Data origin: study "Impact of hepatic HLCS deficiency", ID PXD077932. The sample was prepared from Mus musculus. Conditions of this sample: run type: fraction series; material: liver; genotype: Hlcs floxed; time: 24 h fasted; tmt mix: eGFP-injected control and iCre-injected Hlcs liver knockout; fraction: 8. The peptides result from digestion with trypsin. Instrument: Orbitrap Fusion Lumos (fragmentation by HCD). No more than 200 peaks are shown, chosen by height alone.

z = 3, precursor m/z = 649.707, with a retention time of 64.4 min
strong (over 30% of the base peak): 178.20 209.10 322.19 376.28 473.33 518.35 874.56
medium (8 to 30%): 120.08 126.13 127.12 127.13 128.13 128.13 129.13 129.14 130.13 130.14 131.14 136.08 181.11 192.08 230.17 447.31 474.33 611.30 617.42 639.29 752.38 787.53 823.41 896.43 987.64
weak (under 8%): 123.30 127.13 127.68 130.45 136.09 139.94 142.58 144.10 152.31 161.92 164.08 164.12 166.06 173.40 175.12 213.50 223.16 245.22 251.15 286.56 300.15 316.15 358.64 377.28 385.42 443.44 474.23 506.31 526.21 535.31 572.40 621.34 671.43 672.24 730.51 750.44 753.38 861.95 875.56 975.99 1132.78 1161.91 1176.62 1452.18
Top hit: AHLLADMAHISGLVAAK(+229.16) - 99%
Modifications: a TMT 6/10/11-plex tag on K17
Formula: C84[13C]4H148N23[15N]O23S
Theoretical neutral mass: 1946.0974 Da
Cleavages seen: 14 of 16
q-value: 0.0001
From protein: Serine hydroxymethyltransferase, mitochondrial (Shmt2, Q9CZN7)
Protein positions: 246-262
Protein's organism: Mus musculus
Neutral mass: 1946.099 Da
Order not shown by the fragments: A1-H2, L4-A5
Assigned peaks: reporter ion (126.13), reporter ion (127.12), reporter ion (127.13), reporter ion (127.13), reporter ion (128.13), reporter ion (128.13), reporter ion (129.13), reporter ion (129.14), reporter ion (130.13), reporter ion (130.14), reporter ion (131.14), a(2) (181.11), b(2) (209.10), internal HL-CO (223.16), intact tag (230.17), internal HL (251.15), internal LAD (300.15), b(3) (322.19), y(1) (376.28), y(1) iso1 (377.28), y(2) (447.31), b(5) (506.31), y(3) (518.35), y(4) (617.42), b(6) (621.34), y(5) (730.51), b(7) (752.38), b(7) iso1 (753.38), y(6) (787.53), b(8) (823.41), y(7) (874.56), y(7) iso1 (875.56), y(8) (987.64)